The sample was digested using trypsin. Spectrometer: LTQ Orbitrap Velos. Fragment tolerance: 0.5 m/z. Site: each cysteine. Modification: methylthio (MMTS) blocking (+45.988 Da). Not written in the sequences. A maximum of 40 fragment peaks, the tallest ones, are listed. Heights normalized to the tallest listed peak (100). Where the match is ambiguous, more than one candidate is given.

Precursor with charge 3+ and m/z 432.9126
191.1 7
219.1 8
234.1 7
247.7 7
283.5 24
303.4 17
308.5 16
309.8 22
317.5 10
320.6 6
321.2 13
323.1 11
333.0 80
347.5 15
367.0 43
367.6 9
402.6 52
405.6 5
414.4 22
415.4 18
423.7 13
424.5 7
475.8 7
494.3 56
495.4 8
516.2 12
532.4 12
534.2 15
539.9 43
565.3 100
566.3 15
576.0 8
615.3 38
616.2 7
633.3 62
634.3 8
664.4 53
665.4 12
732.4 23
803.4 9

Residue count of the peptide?
12 residues.

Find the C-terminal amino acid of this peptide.
Lysine, K.

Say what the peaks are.
234.1 = y2 +SK, 494.3 = y4 +FL, 247.7 = y4++, 565.3 = y5 +A, 664.4 = y6 +V, 333.0 = y6++, 539.9 = y10++, 219.1 = b2 +AF, 534.2 = b5 +VES, 633.3 = b6 +V, 732.4 = b7 +V, 367.0 = b7++, 803.4 = b8 +A, 402.6 = b8++, 475.8 = b9++ +F, 532.4 = b10++ +L, 576.0 = b11++ +S, 516.2 = b5-H2O, 615.3 = b6-H2O, 191.1 = a2, 495.4 = y4 isotope, 566.3 = y5 isotope, 616.2 = b6-H2O isotope, 634.3 = b6 isotope, 665.4 = y6 isotope

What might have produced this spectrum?
1. AFVESVVAFLSK (confidence 0.99)

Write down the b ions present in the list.
b2, b5, b6, b7, b8, b9, b10 and b11.

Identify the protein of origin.
Chitinase-like protein (A0A8K1P6N2), residues 137 to 148; number of other genes with the same peptide: 1.

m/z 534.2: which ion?
You are looking at b5 at m/z 534.2, which corresponds to the first 5 residues (AFVES), charge 1+.